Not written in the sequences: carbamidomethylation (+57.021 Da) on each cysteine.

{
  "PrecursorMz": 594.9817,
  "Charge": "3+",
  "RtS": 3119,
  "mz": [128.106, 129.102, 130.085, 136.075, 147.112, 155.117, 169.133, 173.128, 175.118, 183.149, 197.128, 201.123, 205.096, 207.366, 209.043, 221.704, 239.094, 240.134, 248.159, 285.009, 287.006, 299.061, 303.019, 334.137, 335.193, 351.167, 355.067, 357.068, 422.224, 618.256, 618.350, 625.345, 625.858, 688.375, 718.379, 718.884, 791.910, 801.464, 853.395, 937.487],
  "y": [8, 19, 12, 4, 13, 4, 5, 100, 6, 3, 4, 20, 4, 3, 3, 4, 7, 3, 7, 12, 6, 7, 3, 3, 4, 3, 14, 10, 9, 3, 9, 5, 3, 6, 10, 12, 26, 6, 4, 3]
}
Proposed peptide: TVFGEQAYRIPVSSTK
Confidence: very high, 99%
Modifications: none | Mass error: -4.4 ppm | Intensity explained: 68% | Cleavages seen: 8 of 15 | Protein: 3-oxoacyl-[acyl-carrier-protein] synthase 2 (fabF, A0A0K2G906) | Protein's organism: Nitrospira moscoviensis
Interpreted peaks: a2 at 173.128, y14++ at 791.910, b2 at 201.123, y1-H2O at 129.102, y1 at 147.112, y1-NH3 at 130.085, y13++ isotope at 718.884, y13++ at 718.379, y6 at 618.350, y4 at 422.224, y2 at 248.159, int PV-CO at 169.133, y11++ at 625.345, y3 at 335.193, immonium Y at 136.075, int FG at 205.096, int PV at 197.128, int FGE at 334.137

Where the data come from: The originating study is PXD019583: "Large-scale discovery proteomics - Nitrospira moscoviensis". The analysed material came from Nitrospira moscoviensis. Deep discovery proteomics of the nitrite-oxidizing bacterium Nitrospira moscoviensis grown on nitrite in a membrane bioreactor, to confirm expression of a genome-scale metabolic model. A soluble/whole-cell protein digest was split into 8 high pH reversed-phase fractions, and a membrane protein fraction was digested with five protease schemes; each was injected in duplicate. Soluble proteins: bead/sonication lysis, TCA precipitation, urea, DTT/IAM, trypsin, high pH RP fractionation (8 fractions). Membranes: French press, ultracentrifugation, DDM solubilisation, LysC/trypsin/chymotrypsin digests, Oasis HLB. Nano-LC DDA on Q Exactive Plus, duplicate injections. Sample conditions: run type: fraction series; strain: M-1; genome: NZ_CP011801.1; material: cells; medium: NOB mineral salts medium with nitrite; setting: membrane bioreactor, steady state; extract: soluble protein fraction, high pH reversed-phase fractionated; fraction: high pH fraction 5. Proteolysis: trypsin.